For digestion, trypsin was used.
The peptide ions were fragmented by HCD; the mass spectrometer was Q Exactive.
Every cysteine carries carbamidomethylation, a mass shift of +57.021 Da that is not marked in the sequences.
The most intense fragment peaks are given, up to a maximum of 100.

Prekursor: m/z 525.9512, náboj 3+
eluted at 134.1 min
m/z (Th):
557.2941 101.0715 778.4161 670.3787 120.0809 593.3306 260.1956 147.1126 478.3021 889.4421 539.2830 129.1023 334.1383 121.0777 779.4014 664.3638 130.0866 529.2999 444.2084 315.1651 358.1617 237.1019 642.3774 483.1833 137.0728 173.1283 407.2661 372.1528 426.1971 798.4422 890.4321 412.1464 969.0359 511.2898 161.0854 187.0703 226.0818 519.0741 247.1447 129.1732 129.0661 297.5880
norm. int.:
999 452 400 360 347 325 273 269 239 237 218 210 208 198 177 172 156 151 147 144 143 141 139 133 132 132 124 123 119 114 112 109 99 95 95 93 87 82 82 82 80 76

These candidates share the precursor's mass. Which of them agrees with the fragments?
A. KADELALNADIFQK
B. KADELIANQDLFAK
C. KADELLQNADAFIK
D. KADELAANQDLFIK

Which one? C, KADELLQNADAFIK. How many b and y ions match? 4 for A, 7 for B, 12 for C and 6 for D.

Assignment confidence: confident
Peak labels: 147.1126 y1 | 260.1956 y2 | 407.2661 y3 | 478.3021 y4 | 593.3306 y5 | 664.3638 y6 | 778.4161 y7 | 315.1651 b3 | 444.2084 b4 | 557.2941 b5 | 670.3787 b6 | 798.4422 b7 | 129.1023 y1-H2O | 130.0866 y1-NH3 | 889.4421 y8-NH3 | 426.1971 b4-H2O | 539.2830 b5-H2O | 529.2999 a5 | 187.0703 internal AD | 334.1383 internal DAF | 358.1617 internal DEL | 372.1528 internal NADA | 101.0715 immonium Q | 120.0809 immonium F